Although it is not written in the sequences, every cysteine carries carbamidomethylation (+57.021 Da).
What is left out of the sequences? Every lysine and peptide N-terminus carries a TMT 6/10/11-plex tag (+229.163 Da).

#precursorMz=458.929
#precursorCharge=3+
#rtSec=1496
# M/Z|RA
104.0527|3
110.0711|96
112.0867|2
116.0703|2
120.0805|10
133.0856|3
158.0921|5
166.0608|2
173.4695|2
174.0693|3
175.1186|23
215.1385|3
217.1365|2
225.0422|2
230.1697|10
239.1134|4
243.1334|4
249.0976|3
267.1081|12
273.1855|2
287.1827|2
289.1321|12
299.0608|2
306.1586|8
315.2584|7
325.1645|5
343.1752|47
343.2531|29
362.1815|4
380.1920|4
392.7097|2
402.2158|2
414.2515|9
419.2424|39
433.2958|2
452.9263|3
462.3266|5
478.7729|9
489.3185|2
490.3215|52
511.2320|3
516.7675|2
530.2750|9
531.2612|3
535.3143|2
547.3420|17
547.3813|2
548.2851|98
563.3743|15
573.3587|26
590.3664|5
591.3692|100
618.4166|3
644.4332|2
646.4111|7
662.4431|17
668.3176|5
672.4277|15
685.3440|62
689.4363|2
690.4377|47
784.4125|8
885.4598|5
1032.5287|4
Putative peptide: LFTVHELMR (very high, 99%)
Modified residues: only the fixed ones
Formula: C60[13C]4H104N15[15N]O15S
Monoisotopic mass: 1373.7692 Da
Bonds covered: 8 of 8
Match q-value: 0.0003
Taxon: Chaetomium thermophilum
Residues whose order the peaks leave open: none
Peaks accounted for: M immonium 104.05, H immonium 110.07, R-NH3 immonium 112.09, F immonium 120.08, y1-NH3 158.09, y1 175.12, internal EL-CO 215.14, cleaved tag 230.17, internal HE-CO 239.11, internal EL 243.13, internal HE-H2O 249.10, internal HE 267.11, y2-NH3 289.13, y2 306.16, a1 315.26, y5++ 343.18, b1 343.25, internal HEL-H2O 362.18, internal HEL 380.19, y6++ 392.71, y3-NH3 402.22, b5++ 414.25, y3 419.24, precursor-H2O+++ 452.93, a2 462.33, b6++ 478.77, b2 490.32, internal HELM 511.23, y8++ 516.77, y4-H2O 530.28, y4-NH3 531.26, b7++ 535.31, y4 548.29, a3 563.37, b3-H2O 573.36, b3 591.37, a4 662.44, y5-NH3 668.32, b4-H2O 672.43, y5 685.34, b4 690.44, y6 784.41, y7 885.46, y8 1032.53

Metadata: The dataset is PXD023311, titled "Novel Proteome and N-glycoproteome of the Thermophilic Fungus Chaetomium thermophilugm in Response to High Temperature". The sample was obtained from Thermochaetoides thermophila. Conditions of this sample: strain: CGMCC 3.17990; material: mycelium; medium: CCM medium; time: 3 days growth; temperature: 30, 50 and 55 °C mixed in one TMT set; fraction: 7. The protein sample was treated with trypsin for digestion. Instrument: Q Exactive Plus, HCD.